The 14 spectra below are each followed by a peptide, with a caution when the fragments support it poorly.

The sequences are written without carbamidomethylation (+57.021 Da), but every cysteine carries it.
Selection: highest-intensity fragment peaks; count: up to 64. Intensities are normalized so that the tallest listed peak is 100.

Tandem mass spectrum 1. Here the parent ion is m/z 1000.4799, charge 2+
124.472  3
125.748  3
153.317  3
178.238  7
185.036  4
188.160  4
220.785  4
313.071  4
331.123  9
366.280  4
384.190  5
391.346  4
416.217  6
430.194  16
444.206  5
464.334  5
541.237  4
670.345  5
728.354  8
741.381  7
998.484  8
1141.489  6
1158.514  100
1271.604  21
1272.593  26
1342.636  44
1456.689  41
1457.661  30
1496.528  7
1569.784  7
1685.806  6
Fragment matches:
y(4)+	416.217
y(12)+	1342.636
y(13)+	1457.661
Candidate: NSLDLDDDNIEQLVPGSR
Reliability: 90%
Runners-up: nothing close
Monoisotopic mass: 1998.9494 Da | Share of listed intensity explained: 20% | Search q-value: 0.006 | From protein: Protein TANC2 isoform X1 (LOC113505309, A0A7E5WT23) | Protein's organism: Trichoplusia ni

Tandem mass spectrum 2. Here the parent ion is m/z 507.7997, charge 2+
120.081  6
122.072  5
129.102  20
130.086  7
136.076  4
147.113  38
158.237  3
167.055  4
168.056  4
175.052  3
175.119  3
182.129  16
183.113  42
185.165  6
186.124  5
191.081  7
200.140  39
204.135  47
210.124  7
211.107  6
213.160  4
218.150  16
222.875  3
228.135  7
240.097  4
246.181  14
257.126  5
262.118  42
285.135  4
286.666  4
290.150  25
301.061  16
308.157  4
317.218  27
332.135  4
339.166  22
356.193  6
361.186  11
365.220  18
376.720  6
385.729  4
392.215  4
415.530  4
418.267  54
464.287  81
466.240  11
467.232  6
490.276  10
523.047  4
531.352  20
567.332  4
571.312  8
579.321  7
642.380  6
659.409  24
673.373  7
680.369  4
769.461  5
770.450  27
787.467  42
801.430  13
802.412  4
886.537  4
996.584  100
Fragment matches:
y(1)+	147.113
y(2)+	204.135
y(3)+	317.218
y(4)+	418.267
y(5)+	531.352
y(6)+	659.409
y(7)+	787.467
y(8)+	886.537
b(2)+	228.135
b(3)+	356.193
y(1)-H2O+	129.102
y(1)-NH3+	130.086
y(2)-H2O+	186.124
y(6)-NH3+	642.380
y(7)-H2O+	769.461
y(7)-NH3++	385.729
b(2)-H2O+	210.124
b(2)-NH3+	211.107
b(3)-NH3+	339.166
b(4)-H2O+	466.240
b(5)-H2O+	579.321
b(6)-H2O+	680.369
a(2)+	200.140
int. QQ	257.126
Candidate: QVQQITLGK
Reliability: 99%
Runners-up: nothing close
Monoisotopic mass: 1013.5869 Da | Share of listed intensity explained: 43% | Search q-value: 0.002

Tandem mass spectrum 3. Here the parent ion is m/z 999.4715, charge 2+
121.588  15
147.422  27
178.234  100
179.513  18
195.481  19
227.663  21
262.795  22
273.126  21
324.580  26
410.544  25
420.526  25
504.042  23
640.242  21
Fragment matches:
b(2)+	273.126
Candidate: (+42.01)-MVMGFGIDKM(+15.99)KFNFM(+15.99)K
Reliability: 15%
Runners-up: (+42.01)-MVM(+15.99)GFGIDKMKFNFM(+15.99)K 10%; (+42.01)-MVM(+15.99)GFGIDKM(+15.99)KFNFMK 10%
Too few site-determining ions to place the modification firmly.

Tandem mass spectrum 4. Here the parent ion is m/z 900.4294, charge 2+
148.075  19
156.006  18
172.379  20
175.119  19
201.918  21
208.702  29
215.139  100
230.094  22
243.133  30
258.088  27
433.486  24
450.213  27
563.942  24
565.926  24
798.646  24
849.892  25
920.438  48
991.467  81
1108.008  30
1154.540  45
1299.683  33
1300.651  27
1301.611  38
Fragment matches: none made
Candidate: not identified

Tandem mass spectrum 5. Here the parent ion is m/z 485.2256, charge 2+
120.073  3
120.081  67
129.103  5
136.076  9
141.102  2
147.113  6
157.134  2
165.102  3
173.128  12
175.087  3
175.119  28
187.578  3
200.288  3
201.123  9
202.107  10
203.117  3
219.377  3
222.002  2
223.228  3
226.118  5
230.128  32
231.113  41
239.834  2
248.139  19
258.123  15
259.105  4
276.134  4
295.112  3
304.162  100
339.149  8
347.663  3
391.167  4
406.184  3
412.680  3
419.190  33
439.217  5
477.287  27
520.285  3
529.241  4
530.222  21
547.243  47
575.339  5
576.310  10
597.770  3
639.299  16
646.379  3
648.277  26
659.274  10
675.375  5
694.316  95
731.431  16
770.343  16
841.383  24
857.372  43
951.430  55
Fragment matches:
y(1)+	175.119
y(2)+	304.162
y(3)+	419.190
y(4)+	547.243
y(5)+	694.316
y(5)++	347.663
y(6)+	841.383
b(2)+	276.134
y(4)-H2O+	529.241
y(4)-NH3+	530.222
y(5)-NH3++	339.149
y(6)-NH3++	412.680
b(2)-H2O+	258.123
b(2)-NH3+	259.105
b(5)-H2O+	648.277
a(2)+	248.139
Imm-F	120.081
Candidate: QFFQDER
Reliability: 99%
Runners-up: nothing close
Monoisotopic mass: 968.4352 Da | Share of listed intensity explained: 56% | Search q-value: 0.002 | From protein: Uncharacterized protein LOC113508809 (LOC113508809, A0A7E5X5B0) | Protein's organism: Trichoplusia ni

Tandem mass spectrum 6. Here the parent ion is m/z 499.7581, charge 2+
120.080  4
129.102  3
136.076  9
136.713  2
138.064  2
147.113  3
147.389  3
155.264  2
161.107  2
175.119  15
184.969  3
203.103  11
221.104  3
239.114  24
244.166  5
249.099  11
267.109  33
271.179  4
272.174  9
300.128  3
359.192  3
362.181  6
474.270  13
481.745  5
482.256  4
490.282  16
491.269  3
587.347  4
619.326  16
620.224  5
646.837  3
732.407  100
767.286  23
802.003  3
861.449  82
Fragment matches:
y(1)+	175.119
y(4)+	490.282
y(5)+	619.326
y(6)+	732.407
y(7)+	861.449
b(2)+	267.109
y(2)-NH3+	271.179
b(2)-H2O+	249.099
b(3)-H2O+	362.181
a(2)+	239.114
Candidate: HELEAMIR
Reliability: 95%
Runners-up: nothing close
Monoisotopic mass: 997.5015 Da | Share of listed intensity explained: 70% | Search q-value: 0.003

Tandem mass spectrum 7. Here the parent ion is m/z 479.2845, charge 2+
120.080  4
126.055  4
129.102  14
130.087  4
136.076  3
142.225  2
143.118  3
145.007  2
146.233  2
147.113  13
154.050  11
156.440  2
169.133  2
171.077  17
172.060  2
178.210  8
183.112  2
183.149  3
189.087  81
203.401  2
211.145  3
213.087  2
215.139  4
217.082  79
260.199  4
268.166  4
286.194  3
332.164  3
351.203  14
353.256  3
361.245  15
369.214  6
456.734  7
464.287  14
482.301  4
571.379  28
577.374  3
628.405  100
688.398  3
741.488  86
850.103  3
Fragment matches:
y(1)+	147.113
y(2)+	260.199
y(3)+	361.245
y(5)+	571.379
y(5)++	286.194
y(6)+	628.405
y(7)+	741.488
b(2)+	217.082
y(1)-H2O+	129.102
y(1)-NH3+	130.087
a(2)+	189.087
int. PL-CO	183.149
int. PL	211.145
int. LT	215.139
int. IGP	268.166
int. GPLT	369.214
Candidate: SEIGPLTIK
Reliability: 95%
Runners-up: nothing close
Monoisotopic mass: 956.5542 Da | Share of listed intensity explained: 78% | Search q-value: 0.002

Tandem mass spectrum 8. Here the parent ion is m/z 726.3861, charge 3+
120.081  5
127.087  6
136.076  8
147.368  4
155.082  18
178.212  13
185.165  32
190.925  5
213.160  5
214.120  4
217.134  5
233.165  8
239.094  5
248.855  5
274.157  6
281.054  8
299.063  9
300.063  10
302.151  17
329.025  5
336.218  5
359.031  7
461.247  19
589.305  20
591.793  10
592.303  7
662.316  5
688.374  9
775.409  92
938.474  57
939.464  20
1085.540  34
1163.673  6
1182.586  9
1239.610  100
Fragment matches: none made
Candidate: no reliable match

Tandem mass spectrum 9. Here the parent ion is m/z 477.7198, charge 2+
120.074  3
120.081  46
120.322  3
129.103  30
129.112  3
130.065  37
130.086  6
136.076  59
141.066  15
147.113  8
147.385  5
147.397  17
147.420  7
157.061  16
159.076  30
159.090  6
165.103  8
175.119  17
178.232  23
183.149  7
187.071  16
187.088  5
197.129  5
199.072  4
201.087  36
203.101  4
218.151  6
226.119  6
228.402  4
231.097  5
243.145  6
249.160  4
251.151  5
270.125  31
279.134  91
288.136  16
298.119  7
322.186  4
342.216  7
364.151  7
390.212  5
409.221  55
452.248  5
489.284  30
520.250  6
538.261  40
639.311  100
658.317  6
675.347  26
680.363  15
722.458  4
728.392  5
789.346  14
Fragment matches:
y(1)+	175.119
y(2)+	322.186
y(3)+	409.221
y(4)+	538.261
y(5)+	639.311
y(4)-H2O+	520.250
b(2)-H2O+	298.119
a(2)+	288.136
int. ESF	364.151
Imm-F	120.081
Imm-R	129.112
Imm-W	159.090
Candidate: EWTESFR
Reliability: 95%
Runners-up: nothing close
Monoisotopic mass: 953.4243 Da | Share of listed intensity explained: 33% | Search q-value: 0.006

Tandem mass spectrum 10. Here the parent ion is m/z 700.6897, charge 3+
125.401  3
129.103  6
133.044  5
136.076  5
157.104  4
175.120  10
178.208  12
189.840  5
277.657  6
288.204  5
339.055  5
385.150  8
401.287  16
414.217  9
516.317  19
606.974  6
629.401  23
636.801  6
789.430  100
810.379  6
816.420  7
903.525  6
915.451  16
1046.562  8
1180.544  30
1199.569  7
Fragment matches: none made
Candidate: unknown

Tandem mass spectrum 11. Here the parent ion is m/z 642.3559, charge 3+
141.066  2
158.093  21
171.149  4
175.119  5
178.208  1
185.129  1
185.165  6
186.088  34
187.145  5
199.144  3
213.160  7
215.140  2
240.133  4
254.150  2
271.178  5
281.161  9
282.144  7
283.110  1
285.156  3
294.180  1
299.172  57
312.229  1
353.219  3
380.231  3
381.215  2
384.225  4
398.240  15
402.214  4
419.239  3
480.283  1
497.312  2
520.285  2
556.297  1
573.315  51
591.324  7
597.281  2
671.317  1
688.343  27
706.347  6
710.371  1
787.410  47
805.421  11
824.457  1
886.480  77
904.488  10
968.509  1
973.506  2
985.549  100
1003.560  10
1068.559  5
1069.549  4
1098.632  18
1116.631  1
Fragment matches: none made
Candidate: no confident match

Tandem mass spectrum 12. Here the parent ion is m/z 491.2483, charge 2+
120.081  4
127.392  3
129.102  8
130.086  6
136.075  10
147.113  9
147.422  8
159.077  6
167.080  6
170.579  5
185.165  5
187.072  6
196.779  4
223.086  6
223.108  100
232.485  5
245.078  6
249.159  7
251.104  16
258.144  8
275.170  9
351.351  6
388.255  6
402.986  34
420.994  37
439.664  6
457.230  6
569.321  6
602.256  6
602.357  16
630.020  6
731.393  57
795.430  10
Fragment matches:
y(1)+	147.113
y(2)+	275.170
y(3)+	388.255
y(5)+	602.357
y(6)+	731.393
b(2)+	251.104
y(1)-H2O+	129.102
y(1)-NH3+	130.086
y(2)-NH3+	258.144
a(2)+	223.108
int. ED	245.078
int. EDVI	457.230
Imm-Y	136.075
Candidate: SYEDVIQK
Reliability: 85%
Runners-up: nothing close
Monoisotopic mass: 980.4815 Da | Share of listed intensity explained: 59% | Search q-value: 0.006 | From protein: Protein mahjong isoform X1 (LOC113492348, A0A7E5VBG2) | Protein's organism: Trichoplusia ni

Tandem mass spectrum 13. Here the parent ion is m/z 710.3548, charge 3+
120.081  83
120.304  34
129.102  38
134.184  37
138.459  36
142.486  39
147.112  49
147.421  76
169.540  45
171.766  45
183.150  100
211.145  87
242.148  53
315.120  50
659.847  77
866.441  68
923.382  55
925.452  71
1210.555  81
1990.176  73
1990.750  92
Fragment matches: none made
Candidate: unknown

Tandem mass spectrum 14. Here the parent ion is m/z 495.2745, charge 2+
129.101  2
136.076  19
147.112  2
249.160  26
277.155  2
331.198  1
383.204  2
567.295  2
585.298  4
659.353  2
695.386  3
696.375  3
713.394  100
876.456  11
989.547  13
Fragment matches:
y(1)+	147.112
y(3)+	331.198
y(6)+	713.394
y(7)+	876.456
b(2)+	277.155
b(5)+	659.353
y(1)-H2O+	129.101
y(6)-H2O+	695.386
y(6)-NH3+	696.375
a(2)+	249.160
prec+	989.547
int. PRE	383.204
Imm-Y	136.076
Candidate: LYPREPSK
Reliability: 85%
Runners-up: nothing close
Monoisotopic mass: 988.5342 Da | Share of listed intensity explained: 97% | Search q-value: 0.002

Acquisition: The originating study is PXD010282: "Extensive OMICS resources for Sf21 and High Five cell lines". The study's record names Spodoptera frugiperda and Trichoplusia ni. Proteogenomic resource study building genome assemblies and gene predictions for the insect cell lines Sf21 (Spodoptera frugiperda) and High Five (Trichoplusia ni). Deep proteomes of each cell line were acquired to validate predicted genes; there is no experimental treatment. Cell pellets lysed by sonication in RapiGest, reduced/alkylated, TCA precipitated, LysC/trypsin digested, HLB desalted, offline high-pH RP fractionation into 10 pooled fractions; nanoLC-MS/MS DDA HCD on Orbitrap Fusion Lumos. Protease for the digest: trypsin. Processing: isotope clusters collapsed and converted to charge 1; other peaks left as measured.